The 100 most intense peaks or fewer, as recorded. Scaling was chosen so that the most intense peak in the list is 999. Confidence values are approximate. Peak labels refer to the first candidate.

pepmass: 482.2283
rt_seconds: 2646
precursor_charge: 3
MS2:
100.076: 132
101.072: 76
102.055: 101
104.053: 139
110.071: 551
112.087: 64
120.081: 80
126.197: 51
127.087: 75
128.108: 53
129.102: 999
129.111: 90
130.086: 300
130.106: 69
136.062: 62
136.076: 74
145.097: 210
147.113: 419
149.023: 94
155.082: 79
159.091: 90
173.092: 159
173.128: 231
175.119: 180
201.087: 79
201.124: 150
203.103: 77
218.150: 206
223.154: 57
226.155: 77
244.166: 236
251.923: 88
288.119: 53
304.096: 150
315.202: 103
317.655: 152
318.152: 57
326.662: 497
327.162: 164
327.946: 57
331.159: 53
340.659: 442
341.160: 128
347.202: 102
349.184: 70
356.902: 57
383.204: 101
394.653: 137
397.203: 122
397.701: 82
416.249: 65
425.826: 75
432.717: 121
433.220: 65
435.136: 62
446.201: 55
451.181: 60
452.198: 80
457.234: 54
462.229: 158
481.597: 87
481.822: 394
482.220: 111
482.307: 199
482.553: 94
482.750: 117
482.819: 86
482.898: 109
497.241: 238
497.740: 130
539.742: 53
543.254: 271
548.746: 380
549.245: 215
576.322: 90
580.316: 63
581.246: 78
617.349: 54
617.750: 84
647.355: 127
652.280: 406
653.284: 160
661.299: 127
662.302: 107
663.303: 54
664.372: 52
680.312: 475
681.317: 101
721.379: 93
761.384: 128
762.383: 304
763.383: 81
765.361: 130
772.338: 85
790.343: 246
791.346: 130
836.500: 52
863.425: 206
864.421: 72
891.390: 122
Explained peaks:
101.07	immonium Q
102.06	a1
104.05	immonium M
110.07	immonium H
112.09	immonium R-NH3
129.10	y1-H2O
130.09	y1-NH3
130.11	y1-H2O iso1
147.11	y1
201.12	y2-NH3
218.15	y2
304.10	int AEC
340.66	b5^2
341.16	b5^2 iso1
349.18	y3
397.20	b6^2
397.70	b6^2 iso1
432.72	b7^2
433.22	b7^2 iso1
435.14	int AECM
452.20	y4
497.24	b8^2
497.74	b8^2 iso1
539.74	b9-H2O^2
543.25	b4
548.75	b9^2
549.25	b9^2 iso1
581.25	y5
652.28	y6
653.28	y6 iso1
680.31	b5
681.32	b5 iso1
765.36	y7
Candidates: {"EREQHIAECMAK": "99%"}
PTMs: none | Elemental formula: C58H97N19O20S2 | Bond coverage: 8 of 11 | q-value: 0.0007 | Observed mass: 1443.663 Da

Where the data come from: The study's record names Homo sapiens and Mus musculus. The protein sample was treated with trypsin for digestion. Instrument for these spectra: Q Exactive.